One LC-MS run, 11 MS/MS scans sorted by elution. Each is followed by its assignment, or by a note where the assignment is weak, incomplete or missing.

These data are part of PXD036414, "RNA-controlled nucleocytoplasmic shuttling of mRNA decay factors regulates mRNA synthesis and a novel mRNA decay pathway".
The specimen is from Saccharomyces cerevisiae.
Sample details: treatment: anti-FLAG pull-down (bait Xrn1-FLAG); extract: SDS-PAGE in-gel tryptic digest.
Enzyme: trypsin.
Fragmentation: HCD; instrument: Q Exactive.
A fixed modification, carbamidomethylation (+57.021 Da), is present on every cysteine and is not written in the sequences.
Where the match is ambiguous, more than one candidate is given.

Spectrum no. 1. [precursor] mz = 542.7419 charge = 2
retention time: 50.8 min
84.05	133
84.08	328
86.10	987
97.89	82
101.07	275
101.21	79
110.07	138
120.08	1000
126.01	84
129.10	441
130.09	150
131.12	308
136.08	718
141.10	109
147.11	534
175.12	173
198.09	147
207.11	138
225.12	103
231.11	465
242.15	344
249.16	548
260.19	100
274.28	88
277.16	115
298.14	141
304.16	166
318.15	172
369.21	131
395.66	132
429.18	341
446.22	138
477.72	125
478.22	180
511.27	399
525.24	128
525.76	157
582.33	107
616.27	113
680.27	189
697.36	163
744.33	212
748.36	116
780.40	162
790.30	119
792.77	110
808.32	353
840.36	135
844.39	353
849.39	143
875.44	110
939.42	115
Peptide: YLQNM[Oxidation]DER
Reliability: 55%
Close rivals: -
Assignments:
84.05 → immonium E-H2O
86.10 → immonium L/I
101.07 → immonium Q
136.08 → immonium Y
175.12 → y1
249.16 → a2
277.16 → b2
304.16 → y2
395.66 → y6-H2O(2+)
616.27 → y5-CH4SO
680.27 → y5
744.33 → y6-CH4SO
808.32 → y6

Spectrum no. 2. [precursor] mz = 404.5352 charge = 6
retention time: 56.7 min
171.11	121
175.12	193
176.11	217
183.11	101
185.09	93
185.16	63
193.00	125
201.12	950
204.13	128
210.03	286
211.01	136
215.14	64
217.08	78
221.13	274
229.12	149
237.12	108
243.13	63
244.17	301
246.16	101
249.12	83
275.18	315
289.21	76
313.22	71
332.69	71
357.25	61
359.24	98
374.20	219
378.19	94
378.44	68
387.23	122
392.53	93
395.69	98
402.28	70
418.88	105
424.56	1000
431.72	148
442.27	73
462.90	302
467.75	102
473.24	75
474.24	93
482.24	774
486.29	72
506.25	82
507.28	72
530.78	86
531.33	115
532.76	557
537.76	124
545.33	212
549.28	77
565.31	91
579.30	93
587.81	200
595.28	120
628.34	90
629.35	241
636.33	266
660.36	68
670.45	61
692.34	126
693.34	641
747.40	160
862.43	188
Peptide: no peptide assigned

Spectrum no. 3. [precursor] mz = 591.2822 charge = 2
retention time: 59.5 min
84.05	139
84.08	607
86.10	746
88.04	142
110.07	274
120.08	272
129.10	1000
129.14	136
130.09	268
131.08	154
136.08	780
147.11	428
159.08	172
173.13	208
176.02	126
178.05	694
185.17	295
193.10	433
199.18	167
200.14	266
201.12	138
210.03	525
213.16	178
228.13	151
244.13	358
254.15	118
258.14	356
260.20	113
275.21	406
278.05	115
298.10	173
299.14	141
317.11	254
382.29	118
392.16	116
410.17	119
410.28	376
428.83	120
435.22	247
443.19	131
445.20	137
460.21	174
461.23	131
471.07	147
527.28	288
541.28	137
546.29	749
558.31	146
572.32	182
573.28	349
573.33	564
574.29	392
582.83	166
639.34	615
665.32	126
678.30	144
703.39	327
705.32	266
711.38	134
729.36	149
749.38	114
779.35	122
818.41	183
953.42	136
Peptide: no reliable match

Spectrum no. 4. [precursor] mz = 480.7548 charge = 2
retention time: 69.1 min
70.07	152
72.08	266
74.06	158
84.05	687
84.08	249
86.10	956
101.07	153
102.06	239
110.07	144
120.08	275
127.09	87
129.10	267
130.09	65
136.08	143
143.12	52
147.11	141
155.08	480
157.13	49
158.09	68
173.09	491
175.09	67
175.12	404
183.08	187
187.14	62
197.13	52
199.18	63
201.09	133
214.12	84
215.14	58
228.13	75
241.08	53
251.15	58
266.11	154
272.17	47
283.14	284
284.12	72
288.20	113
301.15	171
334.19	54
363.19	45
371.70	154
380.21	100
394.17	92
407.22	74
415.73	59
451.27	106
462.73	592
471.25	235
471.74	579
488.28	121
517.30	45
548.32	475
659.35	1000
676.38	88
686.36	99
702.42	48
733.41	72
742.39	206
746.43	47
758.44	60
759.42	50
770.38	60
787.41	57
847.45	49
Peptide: none found

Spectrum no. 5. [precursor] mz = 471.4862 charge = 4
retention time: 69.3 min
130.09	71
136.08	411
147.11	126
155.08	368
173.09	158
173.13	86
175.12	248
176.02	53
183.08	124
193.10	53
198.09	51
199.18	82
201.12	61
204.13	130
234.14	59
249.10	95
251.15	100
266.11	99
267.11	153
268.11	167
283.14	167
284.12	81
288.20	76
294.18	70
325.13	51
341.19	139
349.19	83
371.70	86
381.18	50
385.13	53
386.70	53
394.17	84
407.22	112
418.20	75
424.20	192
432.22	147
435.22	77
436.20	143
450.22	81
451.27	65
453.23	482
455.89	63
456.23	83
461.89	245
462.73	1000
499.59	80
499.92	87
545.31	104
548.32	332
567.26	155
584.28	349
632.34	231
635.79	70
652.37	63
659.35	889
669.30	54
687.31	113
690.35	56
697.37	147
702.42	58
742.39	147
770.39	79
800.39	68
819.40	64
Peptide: no reliable match

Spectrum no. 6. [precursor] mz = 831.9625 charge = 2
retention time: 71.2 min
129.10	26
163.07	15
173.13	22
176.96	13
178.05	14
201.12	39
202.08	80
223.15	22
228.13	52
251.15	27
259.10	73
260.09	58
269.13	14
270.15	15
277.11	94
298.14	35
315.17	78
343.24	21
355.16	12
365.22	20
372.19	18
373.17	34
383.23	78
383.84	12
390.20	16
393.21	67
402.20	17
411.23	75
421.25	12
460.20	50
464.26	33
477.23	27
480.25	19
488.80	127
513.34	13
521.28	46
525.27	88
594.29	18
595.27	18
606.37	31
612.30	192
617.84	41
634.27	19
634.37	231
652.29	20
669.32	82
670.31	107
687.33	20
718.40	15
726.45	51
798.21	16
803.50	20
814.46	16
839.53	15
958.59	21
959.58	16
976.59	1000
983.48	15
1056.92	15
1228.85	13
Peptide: no confident match

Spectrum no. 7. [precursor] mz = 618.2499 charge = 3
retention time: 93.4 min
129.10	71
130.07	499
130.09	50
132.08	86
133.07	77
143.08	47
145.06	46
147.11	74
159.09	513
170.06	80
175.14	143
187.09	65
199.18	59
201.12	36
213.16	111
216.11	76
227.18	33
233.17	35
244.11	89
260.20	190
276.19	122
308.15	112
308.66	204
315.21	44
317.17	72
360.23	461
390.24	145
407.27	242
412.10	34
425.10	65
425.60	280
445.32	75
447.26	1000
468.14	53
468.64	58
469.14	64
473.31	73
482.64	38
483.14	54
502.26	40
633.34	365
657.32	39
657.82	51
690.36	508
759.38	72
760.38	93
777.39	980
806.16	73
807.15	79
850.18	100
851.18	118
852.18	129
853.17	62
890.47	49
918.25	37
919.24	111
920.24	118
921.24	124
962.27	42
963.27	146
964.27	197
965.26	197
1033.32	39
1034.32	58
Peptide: not identified

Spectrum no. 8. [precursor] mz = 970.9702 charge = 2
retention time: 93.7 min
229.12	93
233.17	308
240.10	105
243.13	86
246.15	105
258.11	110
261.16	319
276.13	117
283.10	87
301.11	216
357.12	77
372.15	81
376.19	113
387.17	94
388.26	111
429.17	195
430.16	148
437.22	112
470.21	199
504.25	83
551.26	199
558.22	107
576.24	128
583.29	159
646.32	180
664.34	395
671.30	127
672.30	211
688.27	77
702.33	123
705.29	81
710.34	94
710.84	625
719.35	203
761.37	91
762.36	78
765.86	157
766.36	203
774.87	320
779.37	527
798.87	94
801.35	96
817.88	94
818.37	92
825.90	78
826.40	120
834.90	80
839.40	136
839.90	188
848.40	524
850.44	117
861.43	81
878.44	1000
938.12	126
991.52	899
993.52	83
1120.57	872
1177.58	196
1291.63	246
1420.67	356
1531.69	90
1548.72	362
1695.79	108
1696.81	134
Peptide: no confident match

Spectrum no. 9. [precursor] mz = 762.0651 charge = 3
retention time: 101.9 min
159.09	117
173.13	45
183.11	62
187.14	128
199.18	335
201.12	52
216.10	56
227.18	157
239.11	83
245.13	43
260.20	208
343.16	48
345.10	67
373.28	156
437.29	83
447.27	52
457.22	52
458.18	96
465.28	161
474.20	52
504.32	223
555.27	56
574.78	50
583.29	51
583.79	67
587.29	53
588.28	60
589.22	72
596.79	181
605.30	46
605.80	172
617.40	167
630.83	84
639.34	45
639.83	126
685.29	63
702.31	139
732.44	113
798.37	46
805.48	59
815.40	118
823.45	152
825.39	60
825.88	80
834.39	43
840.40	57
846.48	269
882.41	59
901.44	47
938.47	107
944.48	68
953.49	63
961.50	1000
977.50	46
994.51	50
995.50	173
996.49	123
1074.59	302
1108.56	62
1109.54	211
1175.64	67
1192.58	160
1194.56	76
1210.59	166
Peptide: no confident match

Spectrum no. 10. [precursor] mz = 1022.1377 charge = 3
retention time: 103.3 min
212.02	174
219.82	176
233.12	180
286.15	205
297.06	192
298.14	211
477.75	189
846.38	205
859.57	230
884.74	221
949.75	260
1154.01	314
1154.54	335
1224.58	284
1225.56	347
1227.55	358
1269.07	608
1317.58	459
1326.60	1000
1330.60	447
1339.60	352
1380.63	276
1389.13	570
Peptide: none found

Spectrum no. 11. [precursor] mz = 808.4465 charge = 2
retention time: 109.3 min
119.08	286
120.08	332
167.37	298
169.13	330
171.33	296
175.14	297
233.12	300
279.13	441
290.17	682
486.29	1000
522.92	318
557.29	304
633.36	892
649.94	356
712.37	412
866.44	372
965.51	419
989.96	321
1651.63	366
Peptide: no peptide assigned